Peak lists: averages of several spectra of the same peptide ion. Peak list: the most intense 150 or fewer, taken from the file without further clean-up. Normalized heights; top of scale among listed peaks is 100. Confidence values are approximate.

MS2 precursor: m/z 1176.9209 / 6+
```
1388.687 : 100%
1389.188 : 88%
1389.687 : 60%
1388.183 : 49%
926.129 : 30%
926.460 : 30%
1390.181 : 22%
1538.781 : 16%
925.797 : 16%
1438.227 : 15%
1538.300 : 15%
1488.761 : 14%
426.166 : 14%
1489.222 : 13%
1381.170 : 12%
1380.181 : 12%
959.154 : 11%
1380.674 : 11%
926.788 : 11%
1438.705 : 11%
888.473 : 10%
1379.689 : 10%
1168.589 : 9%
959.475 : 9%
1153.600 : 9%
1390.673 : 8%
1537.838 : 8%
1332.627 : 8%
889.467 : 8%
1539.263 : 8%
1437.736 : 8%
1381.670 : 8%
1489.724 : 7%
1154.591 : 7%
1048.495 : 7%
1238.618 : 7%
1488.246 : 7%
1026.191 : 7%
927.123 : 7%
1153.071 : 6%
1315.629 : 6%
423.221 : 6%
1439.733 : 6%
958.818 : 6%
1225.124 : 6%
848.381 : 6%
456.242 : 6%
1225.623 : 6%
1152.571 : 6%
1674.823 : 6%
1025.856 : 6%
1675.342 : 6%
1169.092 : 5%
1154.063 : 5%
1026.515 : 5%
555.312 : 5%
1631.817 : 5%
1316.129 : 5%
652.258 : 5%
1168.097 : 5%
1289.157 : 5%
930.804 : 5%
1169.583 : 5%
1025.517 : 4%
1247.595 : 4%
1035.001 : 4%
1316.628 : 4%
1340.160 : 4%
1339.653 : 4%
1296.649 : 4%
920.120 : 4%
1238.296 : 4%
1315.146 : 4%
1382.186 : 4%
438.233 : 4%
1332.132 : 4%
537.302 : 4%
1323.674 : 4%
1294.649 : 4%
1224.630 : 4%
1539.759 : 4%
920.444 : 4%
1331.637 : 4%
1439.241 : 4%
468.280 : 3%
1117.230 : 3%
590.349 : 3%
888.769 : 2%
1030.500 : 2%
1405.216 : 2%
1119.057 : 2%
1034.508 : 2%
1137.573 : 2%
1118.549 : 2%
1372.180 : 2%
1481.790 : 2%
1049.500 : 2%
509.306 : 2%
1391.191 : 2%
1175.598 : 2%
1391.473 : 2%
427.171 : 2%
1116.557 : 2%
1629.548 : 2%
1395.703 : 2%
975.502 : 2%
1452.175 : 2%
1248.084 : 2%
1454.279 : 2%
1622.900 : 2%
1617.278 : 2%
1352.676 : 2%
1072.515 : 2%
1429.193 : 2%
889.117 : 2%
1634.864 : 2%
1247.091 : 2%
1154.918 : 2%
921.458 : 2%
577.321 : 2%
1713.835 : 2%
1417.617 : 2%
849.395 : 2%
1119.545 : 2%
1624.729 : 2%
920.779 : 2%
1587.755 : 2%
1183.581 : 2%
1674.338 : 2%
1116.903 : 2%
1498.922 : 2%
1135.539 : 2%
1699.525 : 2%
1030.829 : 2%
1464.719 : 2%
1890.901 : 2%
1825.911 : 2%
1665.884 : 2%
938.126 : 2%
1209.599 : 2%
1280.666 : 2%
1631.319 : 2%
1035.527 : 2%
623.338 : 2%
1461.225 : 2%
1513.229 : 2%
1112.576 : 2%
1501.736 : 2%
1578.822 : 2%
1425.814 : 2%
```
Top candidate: DYFPEPVTVSWN(deam)SGALTSGVHTFPAVLQSSGLYSLSSVVTVPSSSLGTQTYIC(cam)NVNHKPSNTKVDK, very low; else DYFPEPVTVSWNSGALTSGVHTFPAVLQ(deam)SSGLYSLSSVVTVPSSSLGTQTYIC(cam)NVNHKPSNTKVDK, very low; else DYFPEPVTVSWNSGALTSGVHTFPAVLQSSGLYSLSSVVTVPSSSLGTQTYIC(cam)NVN(deam)HKPSNTKVDK, very low; else DYFPEPVTVSWNSGALTSGVHTFPAVLQSSGLYSLSSVVTVPSSSLGTQTYIC(cam)N(deam)VNHKPSNTKVDK, very low
Ion assignments (top candidate):
m/z 1388.687: y25++ M+1
m/z 1389.188: y25++ M+2
m/z 1389.687: y25++ M+3
m/z 1388.183: y25++
m/z 926.129: y25+++ M+1
m/z 926.460: y25+++ M+2
m/z 925.797: y25+++
m/z 1438.227: b27++ M+1
m/z 1488.761: y27++ M+1
m/z 426.166: b3
m/z 1381.170: y25-NH3++ M+3
m/z 1380.181: y25-NH3++ M+1
m/z 959.154: y26+++ M+1
m/z 1380.674: y25-NH3++ M+2
m/z 926.788: y25+++ M+3
m/z 1438.705: b27++ M+2
m/z 888.473: y8
m/z 1379.689: y25-NH3++
m/z 959.475: y26+++ M+2
m/z 1153.600: y10
m/z 1332.627: b25++ M+2
m/z 889.467: y8 M+1
m/z 1437.736: b27++
m/z 1154.591: y10 M+1
m/z 1048.495: b9
m/z 1488.246: y27++
m/z 1026.191: y28+++ M+2
m/z 1153.071: y20++ M+1
m/z 423.221: y11+++
m/z 958.818: y26+++
m/z 848.381: b7
m/z 456.242: y12+++
m/z 1152.571: y20++
m/z 1674.823: y31++ M+1
m/z 1025.856: y28+++ M+1
m/z 1675.342: y31++ M+2
m/z 1026.515: y28+++ M+3
m/z 652.258: b5
m/z 1025.517: y28+++
m/z 1247.595: b23++
m/z 1340.160: y24++ M+1
m/z 1339.653: y24++
m/z 1332.132: b25++ M+1
m/z 1331.637: b25++
m/z 1117.230: y31+++ M+2
m/z 590.349: y5
m/z 1030.500: b9-H2O
m/z 1372.180: b26-H2O++
m/z 1049.500: b9 M+1
m/z 509.306: internal PAVLQ
m/z 427.171: b3 M+1
m/z 1116.557: y31+++
m/z 1248.084: b23++ M+1
m/z 1617.278: b31++
m/z 1429.193: b27-NH3++
m/z 577.321: y10++
m/z 849.395: b7 M+1
m/z 1674.338: y31++
m/z 1116.903: y31+++ M+1
m/z 1135.539: b10
m/z 623.338: internal PEPVTV
m/z 1501.736: b28++
m/z 1578.822: y29-NH3++

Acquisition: Fragmentation | HCD.